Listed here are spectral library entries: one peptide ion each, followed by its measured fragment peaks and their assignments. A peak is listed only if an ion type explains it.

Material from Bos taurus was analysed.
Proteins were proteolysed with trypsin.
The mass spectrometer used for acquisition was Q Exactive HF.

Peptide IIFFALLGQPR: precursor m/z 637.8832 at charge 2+
[101.0709, 11%] (imm(Q))
[120.0807, 100%] (imm(F))
[157.1331, 9%] (int AL-CO)
[175.1186, 20%] (y1)
[185.1279, 9%] (int AL)
[186.0878, 5%] (int GQ)
[199.1799, 100%] (a2)
[227.1748, 74%] (b2)
[233.1630, 10%] (int IF-CO)
[255.1446, 15%] (y2-NH3)
[261.1599, 16%] (int IF)
[267.1483, 17%] (int FF-CO)
[272.1709, 33%] (y2)
[295.1436, 24%] (int FF)
[332.1967, 8%] (int FAL)
[366.1811, 18%] (int FFA)
[374.2430, 19%] (b3)
[400.2288, 6%] (y3)
[408.2253, 9%] (int IFF)
[457.2508, 73%] (y4)
[479.2640, 20%] (int IFFA)
[570.3344, 50%] (y5)
[592.3470, 21%] (b5)
[683.4179, 49%] (y6)
[754.4551, 63%] (y7)
[901.5240, 49%] (y8)
[1048.5900, 66%] (y9)
ID confidence: firm

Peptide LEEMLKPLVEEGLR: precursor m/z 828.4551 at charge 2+
[175.1186, 8%] (y1)
[215.1370, 4%] (a2)
[242.1855, 5%] (int LK)
[243.1340, 15%] (b2)
[245.1288, 4%] (int ML)
[261.0904, 5%] (int EM)
[345.2217, 7%] (y3)
[372.1755, 30%] (b3)
[474.2628, 5%] (y4)
[475.2173, 6%] (a4)
[503.2165, 19%] (b4)
[520.8049, 5%] (y9^2+)
[616.3010, 6%] (b5)
[642.8741, 4%] (y11^2+)
[707.3864, 6%] (y12^2+)
[912.5127, 100%] (y8)
[1040.6057, 26%] (y9)
[1153.6936, 11%] (y10)
ID confidence: firm

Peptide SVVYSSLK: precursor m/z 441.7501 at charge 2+
[72.0811, 51%] (imm(V))
[84.0811, 68%] (imm(K-NH3))
[86.0968, 31%] (imm(L/I))
[129.1022, 44%] (y1-H2O)
[130.0866, 11%] (y1-NH3)
[136.0752, 12%] (imm(Y))
[147.1123, 26%] (y1)
[159.1126, 100%] (a2)
[169.0962, 6%] (b2-H2O)
[187.1075, 37%] (b2)
[347.2246, 7%] (y3)
[434.2618, 7%] (y4)
[597.3223, 17%] (y5)
[696.3895, 19%] (y6)
ID confidence: firm

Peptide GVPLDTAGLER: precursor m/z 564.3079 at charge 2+
[84.0449, 29%] (imm(E-H2O))
[86.0968, 64%] (imm(L/I))
[102.0549, 22%] (imm(E))
[129.1023, 57%] (a2)
[143.1186, 14%] (int GL-CO)
[157.0962, 12%] (b2)
[171.1114, 9%] (int GL)
[175.1189, 29%] (y1)
[183.1491, 79%] (int PL-CO)
[211.1446, 38%] (int PL)
[326.1726, 21%] (int PLD)
[474.2667, 19%] (y4)
[477.2555, 13%] (y9-H2O^2+)
[486.2608, 100%] (y9^2+)
[545.2991, 13%] (y5)
[646.3497, 32%] (y6)
[761.3779, 86%] (y7)
[874.4575, 29%] (y8)
[971.5077, 22%] (y9)
ID confidence: firm